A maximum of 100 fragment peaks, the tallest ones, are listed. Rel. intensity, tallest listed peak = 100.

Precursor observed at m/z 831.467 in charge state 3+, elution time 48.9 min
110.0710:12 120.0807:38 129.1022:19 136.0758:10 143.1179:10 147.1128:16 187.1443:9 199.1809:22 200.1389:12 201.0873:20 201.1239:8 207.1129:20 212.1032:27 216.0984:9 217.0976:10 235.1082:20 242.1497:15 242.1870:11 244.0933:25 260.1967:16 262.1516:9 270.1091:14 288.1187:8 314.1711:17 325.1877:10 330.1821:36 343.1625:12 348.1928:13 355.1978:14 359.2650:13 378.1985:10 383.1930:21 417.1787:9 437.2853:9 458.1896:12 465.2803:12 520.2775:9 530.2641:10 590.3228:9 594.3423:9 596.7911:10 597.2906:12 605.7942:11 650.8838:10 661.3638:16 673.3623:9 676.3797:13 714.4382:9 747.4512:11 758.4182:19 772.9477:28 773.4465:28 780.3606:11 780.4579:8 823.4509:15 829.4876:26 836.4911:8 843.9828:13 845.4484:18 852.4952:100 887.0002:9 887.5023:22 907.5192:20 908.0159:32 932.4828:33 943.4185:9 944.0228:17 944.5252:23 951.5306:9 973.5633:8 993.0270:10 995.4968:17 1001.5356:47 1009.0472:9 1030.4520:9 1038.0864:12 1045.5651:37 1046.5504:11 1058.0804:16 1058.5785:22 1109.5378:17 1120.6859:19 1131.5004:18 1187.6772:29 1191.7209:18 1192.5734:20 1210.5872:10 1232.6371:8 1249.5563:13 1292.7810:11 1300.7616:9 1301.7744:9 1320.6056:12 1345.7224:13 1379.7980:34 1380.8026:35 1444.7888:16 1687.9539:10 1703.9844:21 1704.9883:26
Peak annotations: 147.1128 is y1 +K; 260.1967 is y2 +L; 359.2650 is y3 +V; 1120.6859 is y10; 1191.7209 is y11 +A; 1292.7810 is y12 +T; 1379.7980 is y13 +S; 1703.9844 is y16 +PNI; 852.4952 is y16(2+); 235.1082 is b2 +FS; 348.1928 is b3 +I; 661.3638 is b6 +AEL; 129.1022 is y1-H2O; 242.1870 is y2-H2O; 843.9828 is y16-NH3(2+); 907.5192 is y17-H2O(2+); 908.0159 is y17-NH3(2+); 217.0976 is b2-H2O; 330.1821 is b3-H2O; 530.2641 is b5-H2O; 207.1129 is a2; 314.1711 is int. IAE; 325.1877 is int. PNI; 110.0710 is H immonium; 120.0807 is F immonium; 1380.8026 is y13+i; 1704.9883 is y16+i
Sequence: FSIAELQPNISTAGK[+27.9949]HNLALVLK (80%) / something unlisted (20%)
Neutral mass: 2491.379 Da

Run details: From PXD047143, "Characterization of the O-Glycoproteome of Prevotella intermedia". The sample is from Prevotella intermedia ATCC 25611 = DSM 20706. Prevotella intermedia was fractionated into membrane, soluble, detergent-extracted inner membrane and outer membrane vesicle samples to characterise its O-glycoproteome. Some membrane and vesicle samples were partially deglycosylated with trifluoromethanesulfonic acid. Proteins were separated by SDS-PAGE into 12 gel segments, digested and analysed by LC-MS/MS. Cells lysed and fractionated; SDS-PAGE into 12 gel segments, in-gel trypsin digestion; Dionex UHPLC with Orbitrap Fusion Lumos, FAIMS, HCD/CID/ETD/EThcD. Digestion enzyme: trypsin. The instrument was Orbitrap Fusion Lumos.